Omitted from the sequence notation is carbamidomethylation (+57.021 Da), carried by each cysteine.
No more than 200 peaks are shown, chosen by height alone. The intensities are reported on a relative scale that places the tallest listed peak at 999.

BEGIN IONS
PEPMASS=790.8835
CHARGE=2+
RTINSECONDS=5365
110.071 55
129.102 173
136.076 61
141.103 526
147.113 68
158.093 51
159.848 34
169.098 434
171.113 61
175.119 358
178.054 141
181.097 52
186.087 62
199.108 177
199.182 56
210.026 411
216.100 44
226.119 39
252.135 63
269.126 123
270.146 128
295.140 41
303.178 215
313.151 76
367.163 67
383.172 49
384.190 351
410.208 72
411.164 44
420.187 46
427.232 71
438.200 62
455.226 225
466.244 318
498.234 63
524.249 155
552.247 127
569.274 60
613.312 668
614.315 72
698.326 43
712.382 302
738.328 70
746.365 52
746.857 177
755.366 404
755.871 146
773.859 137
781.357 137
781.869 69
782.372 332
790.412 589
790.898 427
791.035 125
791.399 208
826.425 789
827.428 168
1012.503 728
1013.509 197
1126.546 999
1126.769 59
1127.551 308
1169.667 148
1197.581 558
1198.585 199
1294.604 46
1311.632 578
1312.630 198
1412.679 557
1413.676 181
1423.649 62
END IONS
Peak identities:
136.076 → imm. Y
141.103 → a2
158.093 → y1-NH3
169.098 → b2
171.113 → int(PT-CO)
175.119 → y1
181.097 → int(PT-H2O)
186.087 → int(NA)
199.108 → int(PT)
216.100 → int(TN)
252.135 → b3-H2O
270.146 → b3
295.140 → int(PTN-H2O)
303.178 → y2
313.151 → int(PTN)
367.163 → b4-NH3
384.190 → b4
410.208 → int(VFY)
427.232 → a5
438.200 → b5-NH3
455.226 → b5
466.244 → y3
498.234 → int(PTNAN)
524.249 → int(NVFY)
552.247 → b6-NH3
569.274 → b6
613.312 → y4
614.315 → y4 13C
698.326 → y11-NH3++
712.382 → y5
738.328 → b7-NH3
746.365 → y12-H2O++
746.857 → y12-NH3++
755.366 → y12++
755.871 → y12++ 13C
782.372 → p-NH3++
826.425 → y6
827.428 → y6 13C
1012.503 → y7
1013.509 → y7 13C
1126.546 → y8
1127.551 → y8 13C
1197.581 → y9
1198.585 → y9 13C
1294.604 → y10-NH3
1311.632 → y10
1312.630 → y10 13C
1412.679 → y11
1413.676 → y11 13C
Call: APTNANWNVFYQR
How sure: 99%
Competing matches: none in contention
Calculated monoisotopic mass: 1579.7532 Da | Backbone bonds with an ion: 12 of 12 | Precursor neutral mass: 1579.752 Da | Stretches of unproven order: none

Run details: Protease used: trypsin. The peptides were measured on Q Exactive.